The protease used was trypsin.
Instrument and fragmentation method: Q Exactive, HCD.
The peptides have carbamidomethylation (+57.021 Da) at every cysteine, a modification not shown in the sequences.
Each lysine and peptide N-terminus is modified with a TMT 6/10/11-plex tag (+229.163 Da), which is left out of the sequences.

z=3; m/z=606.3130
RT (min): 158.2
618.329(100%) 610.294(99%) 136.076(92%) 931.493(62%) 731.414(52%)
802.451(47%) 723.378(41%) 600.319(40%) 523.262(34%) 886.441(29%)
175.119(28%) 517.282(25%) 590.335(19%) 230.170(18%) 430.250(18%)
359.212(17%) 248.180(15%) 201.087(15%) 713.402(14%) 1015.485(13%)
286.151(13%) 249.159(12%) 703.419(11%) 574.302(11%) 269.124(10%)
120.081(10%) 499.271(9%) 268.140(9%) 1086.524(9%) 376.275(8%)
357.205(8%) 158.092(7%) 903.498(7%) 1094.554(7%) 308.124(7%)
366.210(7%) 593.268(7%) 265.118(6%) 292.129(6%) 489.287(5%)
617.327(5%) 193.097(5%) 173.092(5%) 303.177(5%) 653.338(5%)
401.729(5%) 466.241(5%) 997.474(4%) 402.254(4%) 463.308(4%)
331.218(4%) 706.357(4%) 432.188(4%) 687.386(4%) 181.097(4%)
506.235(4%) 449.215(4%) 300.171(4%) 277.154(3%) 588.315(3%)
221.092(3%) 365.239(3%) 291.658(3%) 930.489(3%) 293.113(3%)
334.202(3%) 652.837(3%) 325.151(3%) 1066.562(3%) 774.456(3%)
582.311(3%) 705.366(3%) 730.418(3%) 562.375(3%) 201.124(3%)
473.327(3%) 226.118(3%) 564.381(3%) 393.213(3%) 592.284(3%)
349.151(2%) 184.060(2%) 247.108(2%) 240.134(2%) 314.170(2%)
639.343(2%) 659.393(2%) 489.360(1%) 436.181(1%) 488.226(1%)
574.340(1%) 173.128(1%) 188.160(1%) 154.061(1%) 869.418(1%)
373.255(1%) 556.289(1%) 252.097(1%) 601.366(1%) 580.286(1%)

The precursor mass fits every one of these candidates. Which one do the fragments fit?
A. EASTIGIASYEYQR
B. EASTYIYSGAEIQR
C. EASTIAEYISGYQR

Answer C: EASTIAEYISGYQR.

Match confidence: 99%
Ions assigned: 136.076: Y immonium | 158.092: y1-NH3 | 173.092: internal-AE-CO | 173.128: internal-IS-CO | 175.119: y1 | 193.097: internal-GY-CO | 201.087: internal-AE | 201.124: internal-IS | 221.092: internal-GY | 230.170: intact tag | 249.159: internal-YI-CO | 265.118: internal-EY-CO | 277.154: internal-YI | 286.151: y2-NH3 | 292.129: internal-YQ | 293.113: internal-EY | 303.177: y2 | 308.124: internal-SGY | 314.170: internal-IAE | 331.218: a1 | 349.151: internal-GYQ | 359.212: b1 | 402.254: a2 | 430.250: b2 | 436.181: internal-SGYQ | 449.215: y3-NH3 | 466.241: y3 | 489.287: a3 | 499.271: b3-H2O | 506.235: y4-NH3 | 517.282: b3 | 523.262: y4 | 590.335: a4 | 592.284: y5-H2O | 593.268: y5-NH3 | 610.294: y5 | 618.329: b4 | 703.419: a5 | 705.366: y6-H2O | 706.357: y6-NH3 | 713.402: b5-H2O | 723.378: y6 | 731.414: b5 | 774.456: a6 | 802.451: b6 | 869.418: y7-NH3 | 886.441: y7 | 903.498: a7 | 931.493: b7 | 997.474: y8-H2O | 1015.485: y8 | 1066.562: a8 | 1086.524: y9 | 1094.554: b8